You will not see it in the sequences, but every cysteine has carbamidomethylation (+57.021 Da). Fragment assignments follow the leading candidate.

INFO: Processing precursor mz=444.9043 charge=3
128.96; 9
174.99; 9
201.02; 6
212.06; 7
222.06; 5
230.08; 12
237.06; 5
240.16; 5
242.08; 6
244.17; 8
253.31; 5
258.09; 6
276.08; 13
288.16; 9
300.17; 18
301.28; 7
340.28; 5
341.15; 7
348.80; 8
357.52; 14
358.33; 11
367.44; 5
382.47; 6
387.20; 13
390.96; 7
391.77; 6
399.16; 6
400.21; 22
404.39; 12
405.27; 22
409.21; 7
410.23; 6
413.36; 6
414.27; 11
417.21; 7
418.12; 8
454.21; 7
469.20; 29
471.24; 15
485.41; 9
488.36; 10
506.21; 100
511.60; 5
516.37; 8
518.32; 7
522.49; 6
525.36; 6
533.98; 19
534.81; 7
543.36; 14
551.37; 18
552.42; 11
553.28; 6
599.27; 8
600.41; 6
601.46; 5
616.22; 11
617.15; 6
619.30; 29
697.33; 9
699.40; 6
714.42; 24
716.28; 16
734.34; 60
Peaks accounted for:
ion	m/z
y4+	506.21
y6+	734.34
y5+	619.30
b6+	714.42
b5++	300.17
y6-H2O+	716.28
b4+	471.24
y9-H2O++	543.36
b6++	357.52
y2+	276.08
y3-H2O+	387.20
b2+	230.08
b7++	414.27
y10++	616.22
y8++	488.36
b5+	599.27
b3-NH3+	341.15
b4-NH3+	454.21
y2-H2O+	258.09
Candidates: {"TKQLQDLTEEK": 0.99}
Modified residues: none
Molecular formula: C56H97N15O22
Calculated mass: 1331.6933 Da
Precursor mass error: -1.6 ppm
Intensity explained: 50%
Backbone bonds with an ion: 8 of 10
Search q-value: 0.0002

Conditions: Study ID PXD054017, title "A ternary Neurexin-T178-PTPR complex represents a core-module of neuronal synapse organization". Species in the dataset: Mus musculus and Rattus norvegicus. Experimental condition: material: brain membrane fraction; treatment: affinity purification with anti-NRX1A; method: Orbitrap Elite, CID top10. Enzyme used for proteolysis: trypsin. Fragment tolerance: 0.5 m/z.